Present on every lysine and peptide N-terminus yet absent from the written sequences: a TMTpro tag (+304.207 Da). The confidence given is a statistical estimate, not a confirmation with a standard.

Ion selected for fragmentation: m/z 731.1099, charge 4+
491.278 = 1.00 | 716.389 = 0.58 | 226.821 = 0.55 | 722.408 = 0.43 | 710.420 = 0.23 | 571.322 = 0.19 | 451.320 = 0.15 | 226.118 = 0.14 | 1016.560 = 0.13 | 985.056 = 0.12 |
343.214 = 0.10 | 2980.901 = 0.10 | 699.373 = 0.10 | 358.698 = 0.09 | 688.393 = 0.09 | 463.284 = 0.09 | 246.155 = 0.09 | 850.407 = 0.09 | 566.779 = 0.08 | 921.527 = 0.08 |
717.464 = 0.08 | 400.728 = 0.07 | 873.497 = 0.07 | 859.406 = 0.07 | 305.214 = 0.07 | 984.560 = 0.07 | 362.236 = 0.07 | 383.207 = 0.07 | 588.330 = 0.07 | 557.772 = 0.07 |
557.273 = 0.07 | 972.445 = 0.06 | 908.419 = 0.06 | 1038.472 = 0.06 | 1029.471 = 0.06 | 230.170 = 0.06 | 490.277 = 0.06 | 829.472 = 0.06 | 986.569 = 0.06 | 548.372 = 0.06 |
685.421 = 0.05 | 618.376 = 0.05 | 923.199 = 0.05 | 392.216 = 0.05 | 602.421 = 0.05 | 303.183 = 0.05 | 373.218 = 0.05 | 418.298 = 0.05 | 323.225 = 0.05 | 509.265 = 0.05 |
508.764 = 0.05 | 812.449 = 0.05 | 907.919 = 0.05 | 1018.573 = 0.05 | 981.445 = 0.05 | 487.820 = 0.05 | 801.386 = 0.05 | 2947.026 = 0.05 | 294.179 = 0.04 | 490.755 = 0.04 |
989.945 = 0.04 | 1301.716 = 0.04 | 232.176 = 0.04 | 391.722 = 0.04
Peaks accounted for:
int. PQ 226.118
intact tag 305.214
y5²⁺ 343.214
b1 362.236
y3 373.218
y6-H2O²⁺ 391.722
y6-NH3²⁺ 392.216
y6²⁺ 400.728
a2 463.284
b2 491.278
y8²⁺ 508.764
y8²⁺ isotope 509.265
y9-H2O²⁺ 557.273
y9-H2O²⁺ isotope 557.772
b3 588.330
y5 685.421
a4 688.393
b4 716.389
b5-NH3 812.449
b5 829.472
b19³⁺ 850.407
y16-NH3²⁺ 981.445
y17-NH3²⁺ 1038.472
Leading candidate: GEPQINFDDIELDDTDDRRPTR (0.99)
Formula: C116[13C]7H194N34[15N]2O46 | Neutral mass: 2920.410 Da | Stretches of unproven order: N6-D14, T15-D16, P20-R22

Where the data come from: The digesting enzyme was trypsin. Which instrument? Orbitrap Fusion Lumos.